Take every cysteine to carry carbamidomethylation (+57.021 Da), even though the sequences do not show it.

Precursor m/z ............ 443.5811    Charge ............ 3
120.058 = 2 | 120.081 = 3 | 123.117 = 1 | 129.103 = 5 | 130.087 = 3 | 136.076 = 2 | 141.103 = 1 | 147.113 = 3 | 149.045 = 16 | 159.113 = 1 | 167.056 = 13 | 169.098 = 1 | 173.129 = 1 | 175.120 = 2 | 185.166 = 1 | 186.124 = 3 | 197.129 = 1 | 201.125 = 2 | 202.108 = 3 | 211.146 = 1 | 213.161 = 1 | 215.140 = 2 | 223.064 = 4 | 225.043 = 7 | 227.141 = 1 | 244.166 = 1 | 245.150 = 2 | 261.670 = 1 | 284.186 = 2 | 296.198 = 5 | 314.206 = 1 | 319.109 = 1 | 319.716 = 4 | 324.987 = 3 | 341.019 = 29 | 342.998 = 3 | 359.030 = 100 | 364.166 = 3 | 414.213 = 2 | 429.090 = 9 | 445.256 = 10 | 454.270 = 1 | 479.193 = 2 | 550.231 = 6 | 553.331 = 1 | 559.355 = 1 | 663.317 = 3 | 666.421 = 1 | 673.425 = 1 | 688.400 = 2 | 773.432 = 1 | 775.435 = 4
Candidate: PLKDVIIADCGK
Estimated confidence: good, 90%
PTMs: only the fixed ones
Elemental formula: C58H101N15O18S
Precursor mass error: +3.4 ppm
Explained intensity: 12%
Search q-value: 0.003
Observed mass: 1327.721 Da
Stretches of unproven order: P1-L2, K3-D4, C10-G11
Peak identities: y(1) at 147.113, y(3) at 364.166, y(4) at 479.193, y(5) at 550.231, y(6) at 663.317, b(2) at 211.146, b(4) at 454.270, b(5) at 553.331, b(6) at 666.421, y(1)-H2O at 129.103, y(1)-NH3 at 130.087, y(2)-H2O at 186.124

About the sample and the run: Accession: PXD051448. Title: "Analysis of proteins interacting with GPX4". Sample from Homo sapiens. Sample conditions: strain: HEK293T; material: cell lysate; genotype: overexpression of Flag-GPX4; extract: anti-Flag immunoprecipitation. Proteolysis was carried out with trypsin. Fragmentation: HCD; instrument: LTQ Orbitrap.